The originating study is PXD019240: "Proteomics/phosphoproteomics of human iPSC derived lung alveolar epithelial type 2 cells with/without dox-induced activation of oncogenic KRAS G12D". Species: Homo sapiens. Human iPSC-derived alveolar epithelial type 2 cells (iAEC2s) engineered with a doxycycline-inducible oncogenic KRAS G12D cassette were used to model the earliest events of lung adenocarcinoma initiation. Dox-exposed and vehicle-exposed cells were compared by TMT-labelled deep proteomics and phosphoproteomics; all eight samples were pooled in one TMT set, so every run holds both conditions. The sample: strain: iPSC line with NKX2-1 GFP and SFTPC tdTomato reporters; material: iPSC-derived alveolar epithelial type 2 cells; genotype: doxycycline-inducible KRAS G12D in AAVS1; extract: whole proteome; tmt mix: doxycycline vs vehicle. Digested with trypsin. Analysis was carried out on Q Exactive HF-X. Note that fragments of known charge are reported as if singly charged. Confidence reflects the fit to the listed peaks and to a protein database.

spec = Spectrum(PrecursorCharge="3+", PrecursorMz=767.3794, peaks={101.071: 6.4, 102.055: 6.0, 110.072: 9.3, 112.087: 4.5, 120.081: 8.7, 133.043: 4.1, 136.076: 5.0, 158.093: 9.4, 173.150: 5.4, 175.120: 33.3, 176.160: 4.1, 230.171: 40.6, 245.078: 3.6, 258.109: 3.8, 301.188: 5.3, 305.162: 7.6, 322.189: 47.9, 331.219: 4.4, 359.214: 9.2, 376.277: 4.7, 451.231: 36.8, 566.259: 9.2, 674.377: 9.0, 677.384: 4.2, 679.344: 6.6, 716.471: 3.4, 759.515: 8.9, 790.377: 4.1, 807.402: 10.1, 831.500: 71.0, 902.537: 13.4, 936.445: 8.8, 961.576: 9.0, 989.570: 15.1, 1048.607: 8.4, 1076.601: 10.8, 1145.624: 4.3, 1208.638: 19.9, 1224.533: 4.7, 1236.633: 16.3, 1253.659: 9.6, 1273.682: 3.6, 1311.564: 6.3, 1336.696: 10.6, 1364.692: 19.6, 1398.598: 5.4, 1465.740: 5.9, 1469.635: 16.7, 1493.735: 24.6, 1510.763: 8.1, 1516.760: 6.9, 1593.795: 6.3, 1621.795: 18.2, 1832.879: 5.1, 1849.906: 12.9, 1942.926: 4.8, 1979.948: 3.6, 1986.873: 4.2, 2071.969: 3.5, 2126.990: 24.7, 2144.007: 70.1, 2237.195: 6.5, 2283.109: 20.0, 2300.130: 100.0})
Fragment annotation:
101.071  immonium Q
102.055  immonium E
112.087  immonium R-NH3
120.081  immonium F
133.043  immonium C(cam)
158.093  y1-NH3
175.120  y1
230.171  intact tag
245.078  DE internal
258.109  QE internal
305.162  y2-NH3
322.189  y2
331.219  a1
359.214  b1
451.231  y3
566.259  y4
679.344  y5
716.471  b2
790.377  y6-NH3
807.402  y6
831.500  b3
902.537  b4
936.445  y7
961.576  a5
989.570  b5
1048.607  a6
1076.601  b6
1208.638  a7
1224.533  y9
1236.633  b7
1311.564  y10
1336.696  a8
1364.692  b8
1398.598  y11
1465.740  a9
1469.635  y12
1493.735  b9
1593.795  a10
1621.795  b10
1832.879  b12-NH3
1849.906  b12
2300.130  p
Candidate sequences:
* (tmt)-EK(tmt)DASSC(cam)QEQLDEFR [firm]
Mods: a TMT 6/10/11-plex tag on the N-terminus, a TMT 6/10/11-plex tag on K2 and carbamidomethylation on C7
Theoretical neutral mass: 2299.1156 Da
Mass error: +0.3 ppm
Matched intensity: 75%
Cleavages seen: 14 of 14